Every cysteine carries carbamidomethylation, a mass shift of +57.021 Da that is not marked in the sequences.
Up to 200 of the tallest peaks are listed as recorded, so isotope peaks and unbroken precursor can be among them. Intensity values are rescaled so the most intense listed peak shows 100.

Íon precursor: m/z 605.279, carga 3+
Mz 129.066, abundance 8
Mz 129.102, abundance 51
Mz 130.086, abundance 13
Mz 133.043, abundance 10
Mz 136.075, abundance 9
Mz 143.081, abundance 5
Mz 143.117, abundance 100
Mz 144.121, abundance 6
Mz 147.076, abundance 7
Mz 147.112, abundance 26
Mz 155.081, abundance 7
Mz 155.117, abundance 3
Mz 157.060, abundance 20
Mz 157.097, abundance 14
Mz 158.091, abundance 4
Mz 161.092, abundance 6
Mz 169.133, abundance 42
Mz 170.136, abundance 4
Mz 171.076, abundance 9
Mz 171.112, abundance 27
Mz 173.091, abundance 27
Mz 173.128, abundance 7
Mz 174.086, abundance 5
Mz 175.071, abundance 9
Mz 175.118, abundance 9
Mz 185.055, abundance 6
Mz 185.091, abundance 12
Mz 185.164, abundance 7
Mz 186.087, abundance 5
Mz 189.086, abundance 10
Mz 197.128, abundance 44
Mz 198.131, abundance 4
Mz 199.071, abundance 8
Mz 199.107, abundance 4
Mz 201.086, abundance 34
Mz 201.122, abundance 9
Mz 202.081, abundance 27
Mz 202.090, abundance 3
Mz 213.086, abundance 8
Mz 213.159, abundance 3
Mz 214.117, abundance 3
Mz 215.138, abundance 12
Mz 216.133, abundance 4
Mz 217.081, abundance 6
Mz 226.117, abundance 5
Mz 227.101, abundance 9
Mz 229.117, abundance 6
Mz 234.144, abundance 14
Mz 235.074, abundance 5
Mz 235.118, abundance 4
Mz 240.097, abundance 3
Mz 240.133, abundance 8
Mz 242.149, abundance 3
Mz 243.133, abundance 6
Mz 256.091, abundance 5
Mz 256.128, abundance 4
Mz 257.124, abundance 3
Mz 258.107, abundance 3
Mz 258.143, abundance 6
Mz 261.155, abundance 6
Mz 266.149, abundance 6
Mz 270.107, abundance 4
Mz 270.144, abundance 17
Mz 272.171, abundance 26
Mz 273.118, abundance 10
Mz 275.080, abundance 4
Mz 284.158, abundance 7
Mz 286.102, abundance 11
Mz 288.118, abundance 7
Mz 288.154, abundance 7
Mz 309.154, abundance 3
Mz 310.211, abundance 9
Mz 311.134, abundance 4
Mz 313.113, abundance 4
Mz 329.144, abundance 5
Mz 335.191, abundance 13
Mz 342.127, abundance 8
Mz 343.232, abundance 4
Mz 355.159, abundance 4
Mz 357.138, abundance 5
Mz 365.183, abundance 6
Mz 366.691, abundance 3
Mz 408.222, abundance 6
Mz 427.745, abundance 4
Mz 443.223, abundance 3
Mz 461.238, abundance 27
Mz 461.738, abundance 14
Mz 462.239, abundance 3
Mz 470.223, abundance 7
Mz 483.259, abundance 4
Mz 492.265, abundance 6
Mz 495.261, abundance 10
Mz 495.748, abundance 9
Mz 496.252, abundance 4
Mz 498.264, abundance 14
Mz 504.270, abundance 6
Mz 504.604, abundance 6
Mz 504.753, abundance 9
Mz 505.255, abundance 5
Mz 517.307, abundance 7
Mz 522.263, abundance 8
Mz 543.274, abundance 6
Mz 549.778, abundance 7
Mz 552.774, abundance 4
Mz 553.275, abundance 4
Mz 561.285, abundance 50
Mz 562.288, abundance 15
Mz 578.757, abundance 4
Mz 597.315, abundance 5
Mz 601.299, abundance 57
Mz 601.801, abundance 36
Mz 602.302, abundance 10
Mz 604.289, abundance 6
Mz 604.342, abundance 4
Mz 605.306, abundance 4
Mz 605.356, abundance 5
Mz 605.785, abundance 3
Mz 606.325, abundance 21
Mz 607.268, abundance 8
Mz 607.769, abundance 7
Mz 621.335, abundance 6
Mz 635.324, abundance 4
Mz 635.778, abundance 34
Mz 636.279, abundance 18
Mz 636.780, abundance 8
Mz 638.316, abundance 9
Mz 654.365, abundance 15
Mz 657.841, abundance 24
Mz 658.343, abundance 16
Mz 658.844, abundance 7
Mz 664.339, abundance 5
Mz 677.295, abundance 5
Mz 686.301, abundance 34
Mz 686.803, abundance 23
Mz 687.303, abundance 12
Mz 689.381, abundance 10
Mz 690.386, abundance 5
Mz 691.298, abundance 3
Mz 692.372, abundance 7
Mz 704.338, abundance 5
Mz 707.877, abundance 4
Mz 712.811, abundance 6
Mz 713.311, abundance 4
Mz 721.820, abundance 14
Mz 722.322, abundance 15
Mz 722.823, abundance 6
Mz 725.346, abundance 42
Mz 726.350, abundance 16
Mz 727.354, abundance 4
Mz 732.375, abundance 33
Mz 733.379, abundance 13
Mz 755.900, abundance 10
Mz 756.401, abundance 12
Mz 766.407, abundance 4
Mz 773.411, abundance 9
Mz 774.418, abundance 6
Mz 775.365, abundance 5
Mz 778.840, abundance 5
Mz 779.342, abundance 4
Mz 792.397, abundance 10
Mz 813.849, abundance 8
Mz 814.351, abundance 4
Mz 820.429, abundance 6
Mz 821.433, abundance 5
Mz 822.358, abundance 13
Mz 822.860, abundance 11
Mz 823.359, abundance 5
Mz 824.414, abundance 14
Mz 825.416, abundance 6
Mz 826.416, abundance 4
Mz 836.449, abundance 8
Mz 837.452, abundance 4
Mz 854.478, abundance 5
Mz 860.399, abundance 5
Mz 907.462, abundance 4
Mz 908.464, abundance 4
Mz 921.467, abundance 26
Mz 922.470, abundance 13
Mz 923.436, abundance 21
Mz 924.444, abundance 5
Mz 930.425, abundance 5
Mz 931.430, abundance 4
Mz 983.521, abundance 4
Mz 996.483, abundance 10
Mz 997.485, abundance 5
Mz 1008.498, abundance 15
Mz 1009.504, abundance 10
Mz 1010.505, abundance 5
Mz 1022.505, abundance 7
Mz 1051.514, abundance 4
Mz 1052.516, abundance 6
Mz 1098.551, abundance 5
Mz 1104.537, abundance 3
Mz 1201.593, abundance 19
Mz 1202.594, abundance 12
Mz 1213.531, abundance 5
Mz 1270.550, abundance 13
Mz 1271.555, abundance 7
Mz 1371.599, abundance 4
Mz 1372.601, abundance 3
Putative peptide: GISNATGGCCFKPETSK
Probability: 99%
Mods: only the fixed ones | Molecular formula: C74H120N22O27S2 | Calculated monoisotopic mass: 1812.8135 Da | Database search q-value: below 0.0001 | Order taken from the database: G1-I2, P13-E14
Peak annotations: 129.10 = y1-H2O | 130.09 = y1-NH3 | 133.04 = imm(C(cam)) | 143.12 = a2 | 144.12 = a2 M+1 | 147.11 = y1 | 171.11 = b2 | 216.13 = y2-H2O | 234.14 = y2 | 240.13 = b3-H2O | 258.14 = b3 | 273.12 = int. SNA | 275.08 = int. GGC | 335.19 = y3 | 355.16 = b4-NH3 | 443.22 = b5 | 543.27 = y5-H2O | 561.29 = y5 | 562.29 = y5 M+1 | 578.76 = y9++ | 607.27 = y10++ | 607.77 = y10++ M+1 | 635.78 = y11++ | 636.28 = y11++ M+1 | 636.78 = y11++ M+2 | 677.30 = y12-H2O++ | 686.30 = y12++ | 686.80 = y12++ M+1 | 687.30 = y12++ M+2 | 689.38 = y6 | 690.39 = y6 M+1 | 712.81 = y13-H2O++ | 713.31 = y13-H2O++ M+1 | 721.82 = y13++ | 722.32 = y13++ M+1 | 722.82 = y13++ M+2 | 778.84 = y14++ | 779.34 = y14++ M+1 | 813.85 = y15-NH3++ | 814.35 = y15-NH3++ M+1 | 822.36 = y15++ | 822.86 = y15++ M+1 | 823.36 = y15++ M+2 | 836.45 = y7 | 837.45 = y7 M+1 | 996.48 = y8 | 997.49 = y8 M+1 | 1213.53 = y10 | 1270.55 = y11 | 1271.56 = y11 M+1 | 1371.60 = y12 | 1372.60 = y12 M+1
Looks chimeric with: SSEPVLPDEKPHPEPR (3+), giving 175.07 = b2 | 175.12 = y1 | 272.17 = y2 | 498.26 = y4 | 635.32 = y5 | 732.38 = y6 | 1104.54 = y9 | 1201.59 = y10

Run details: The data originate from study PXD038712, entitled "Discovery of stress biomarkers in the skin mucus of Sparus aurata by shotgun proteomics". Sample from Sparus aurata. Experimental condition: material: skin mucus; treatment: hypoxia. Proteolytic enzyme: trypsin. Recorded on Q Exactive.